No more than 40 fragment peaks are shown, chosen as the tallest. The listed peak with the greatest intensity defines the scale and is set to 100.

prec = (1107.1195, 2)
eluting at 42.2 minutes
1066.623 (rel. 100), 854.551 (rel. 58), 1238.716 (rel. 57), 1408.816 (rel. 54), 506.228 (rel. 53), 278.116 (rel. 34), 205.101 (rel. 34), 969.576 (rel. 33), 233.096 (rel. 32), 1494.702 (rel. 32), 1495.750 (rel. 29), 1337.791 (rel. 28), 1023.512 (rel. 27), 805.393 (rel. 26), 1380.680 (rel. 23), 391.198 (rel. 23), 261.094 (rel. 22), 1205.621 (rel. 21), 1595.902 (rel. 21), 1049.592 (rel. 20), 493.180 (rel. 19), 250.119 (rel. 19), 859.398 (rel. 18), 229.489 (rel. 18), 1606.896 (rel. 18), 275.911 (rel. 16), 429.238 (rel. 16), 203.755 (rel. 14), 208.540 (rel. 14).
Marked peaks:
854.551	y8
969.576	y9 +N[Deamidated]
1066.623	y10 +P
1238.716	y12 +AT
1337.791	y13 +V
1408.816	y14 +A
278.116	b2 +NY
391.198	b3 +I
506.228	b4 +D
805.393	b7 +ISV
1049.592	y10-NH3
250.119	a2
429.238	int. IDIS
Assignment: NYIDISVAVATPN[Deamidated]GLTVPVIR
Confidence: fairly high
Mods: deamidation on N13; Molecular formula: C100H165N25O31; Error: +6.4 ppm; Share of listed intensity explained: 59%; Backbone bonds with an ion: 9 of 20; Residues the ladder does not order: N1-Y2, I5-V7, A10-T11, G14-R21

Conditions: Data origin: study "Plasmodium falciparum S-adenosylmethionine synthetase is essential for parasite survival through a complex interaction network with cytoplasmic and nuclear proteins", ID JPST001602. The study characterises S-adenosylmethionine synthetase (PfSAMS) of Plasmodium falciparum with a conditional knockdown and proximity-dependent biotin identification (BioID). Parasite lines expressing PfSAMS fused to GFP-BirA were biotin-labelled, and biotinylated proteins from schizonts or gametocytes were enriched on streptavidin and compared with controls to define the PfSAMS interaction network. Sample conditions: organism: Plasmodium falciparum; strain: NF54; extract: streptavidin pull-down of biotinylated proteins; method: nanoLC-MS/MS Orbitrap Exploris 480 DDA positive mode. The proteins were cleaved with trypsin. Ion dissociation was performed by HCD.